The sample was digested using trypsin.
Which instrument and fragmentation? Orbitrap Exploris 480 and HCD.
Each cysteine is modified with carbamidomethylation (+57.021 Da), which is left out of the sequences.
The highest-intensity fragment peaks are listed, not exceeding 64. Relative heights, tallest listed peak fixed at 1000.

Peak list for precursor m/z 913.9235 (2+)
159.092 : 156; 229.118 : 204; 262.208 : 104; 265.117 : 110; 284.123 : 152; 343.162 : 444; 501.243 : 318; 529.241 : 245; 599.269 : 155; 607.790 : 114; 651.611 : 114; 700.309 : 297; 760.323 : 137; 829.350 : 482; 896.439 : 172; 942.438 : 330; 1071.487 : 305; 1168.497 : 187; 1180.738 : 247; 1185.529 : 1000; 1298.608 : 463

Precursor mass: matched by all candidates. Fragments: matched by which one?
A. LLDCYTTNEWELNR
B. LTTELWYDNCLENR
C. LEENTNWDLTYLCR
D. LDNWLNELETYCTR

Option: D; peptide: LDNWLNELETYCTR.

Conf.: 99%
Fragment assignments: 1185.529 -> y9; 829.350 -> y6; 1298.608 -> y10; 343.162 -> b3; 942.438 -> y7; 501.243 -> a4; 1071.487 -> y8; 700.309 -> y5; 529.241 -> b4; 229.118 -> b2; 1168.497 -> y9-NH3; 159.092 -> imm. W; 599.269 -> y4; 265.117 -> internal TY